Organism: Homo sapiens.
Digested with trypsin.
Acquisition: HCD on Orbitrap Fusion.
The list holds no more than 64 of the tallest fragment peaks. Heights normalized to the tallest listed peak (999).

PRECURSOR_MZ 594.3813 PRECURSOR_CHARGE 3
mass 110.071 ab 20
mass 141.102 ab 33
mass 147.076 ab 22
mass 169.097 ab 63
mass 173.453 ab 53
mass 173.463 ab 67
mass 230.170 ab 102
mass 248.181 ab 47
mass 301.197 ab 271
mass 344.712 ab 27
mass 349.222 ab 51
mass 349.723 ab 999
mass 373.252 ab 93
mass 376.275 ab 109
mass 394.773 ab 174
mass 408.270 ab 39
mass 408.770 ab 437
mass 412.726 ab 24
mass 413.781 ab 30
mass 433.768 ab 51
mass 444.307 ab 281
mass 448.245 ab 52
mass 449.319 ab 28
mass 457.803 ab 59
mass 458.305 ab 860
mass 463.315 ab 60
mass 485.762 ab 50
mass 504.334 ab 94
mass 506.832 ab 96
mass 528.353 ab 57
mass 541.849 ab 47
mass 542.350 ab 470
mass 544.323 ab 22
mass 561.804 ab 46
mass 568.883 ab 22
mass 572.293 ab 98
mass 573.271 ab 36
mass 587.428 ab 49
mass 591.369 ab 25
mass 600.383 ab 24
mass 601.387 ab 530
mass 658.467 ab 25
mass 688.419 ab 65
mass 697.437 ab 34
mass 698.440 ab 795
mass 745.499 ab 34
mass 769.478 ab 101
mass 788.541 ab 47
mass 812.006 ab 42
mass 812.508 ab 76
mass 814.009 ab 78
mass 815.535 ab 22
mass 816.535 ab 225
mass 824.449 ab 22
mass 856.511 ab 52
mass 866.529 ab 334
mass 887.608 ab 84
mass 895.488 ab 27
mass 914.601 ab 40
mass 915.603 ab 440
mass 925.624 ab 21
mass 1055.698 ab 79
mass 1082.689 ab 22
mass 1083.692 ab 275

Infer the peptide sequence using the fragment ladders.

In neutral form, the 3+ precursor at m/z 594.3813 has a mass of 1780.122 Da.

y fragments, read from the C-terminus, starting with one water and one proton (19.018):
y1 376.275: +357.257 = K(+229.16)
y2 504.334: +128.059 = Q
y3 601.387: +97.053 = P
y4 698.440: +97.053 = P
y5 769.478: +71.038 = A
y6 866.529: +97.051 = P
Going from the last y ion to the whole peptide (MH+): 914.60 = a gap, not read here

b ladder (N-terminus first), start = proton (1.007):
b1 587.428: +586.421 = K(+229.16) with the terminal +229.16
b2 658.467: +71.039 = A
b3 745.499: +87.032 = S
b4 816.535: +71.036 = A
b5 915.603: +99.068 = V
b7 1083.692: +168.089 = a gap that could be A + P

The peptide comes out as [+229.1629]-K[+229.1629]ASAVPAPPQK[+229.1629], calculated mass 1780.118 Da.

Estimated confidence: 99%
Fragment assignments: {"141.102": "int PA-CO", "169.097": "int PA", "230.170": "whole tag", "301.197": "y3++", "349.723": "y4++", "373.252": "b3++", "376.275": "y1", "408.770": "b4++", "433.768": "y6++", "458.305": "b5++", "504.334": "y2", "506.832": "b6++", "542.350": "b7++", "587.428": "b1", "601.387": "y3", "658.467": "b2", "698.440": "y4", "745.499": "b3", "769.478": "y5", "788.541": "a4", "816.535": "b4", "866.529": "y6", "887.608": "a5", "915.603": "b5", "1055.698": "a7", "1083.692": "b7"}